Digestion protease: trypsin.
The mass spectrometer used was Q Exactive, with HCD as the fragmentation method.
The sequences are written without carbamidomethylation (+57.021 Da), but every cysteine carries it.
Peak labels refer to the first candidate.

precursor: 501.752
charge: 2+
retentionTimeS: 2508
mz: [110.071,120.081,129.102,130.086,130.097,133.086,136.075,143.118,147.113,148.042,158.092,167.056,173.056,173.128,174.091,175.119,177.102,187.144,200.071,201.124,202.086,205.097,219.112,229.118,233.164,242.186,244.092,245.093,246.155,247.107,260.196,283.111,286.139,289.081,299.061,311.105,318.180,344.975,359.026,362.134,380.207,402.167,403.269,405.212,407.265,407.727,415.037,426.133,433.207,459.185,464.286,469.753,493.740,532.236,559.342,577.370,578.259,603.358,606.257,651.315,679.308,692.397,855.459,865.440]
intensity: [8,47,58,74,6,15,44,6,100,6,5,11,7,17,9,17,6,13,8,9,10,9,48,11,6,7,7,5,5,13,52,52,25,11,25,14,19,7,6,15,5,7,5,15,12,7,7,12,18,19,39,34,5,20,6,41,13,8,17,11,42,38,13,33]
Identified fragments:
147.113  y1
260.196  y2
407.265  y3
464.286  y4
577.370  y5
692.397  y6
855.459  y7
311.105  b2
426.133  b3
129.102  y1-H2O
130.086  y1-NH3
242.186  y2-H2O
247.107  b2-CH4SO
362.134  b3-CH4SO
532.236  b5-CH4SO
679.308  b6-CH4SO
283.111  a2
469.753  p-CH4SO++
177.102  GF-CO internal
201.124  DL-CO internal
205.097  GF internal
229.118  DL internal
286.139  DLG internal
318.180  LGF internal
433.207  DLGF internal
120.081  imm. F
136.075  imm. Y
Match: M(+15.99)YDLGFIK - 0.99
Mods: oxidation on M1
Intensity explained: 66%
Bonds covered: 7 of 7
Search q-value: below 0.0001
Precursor neutral mass: 1001.489 Da
Residues whose order the peaks leave open: none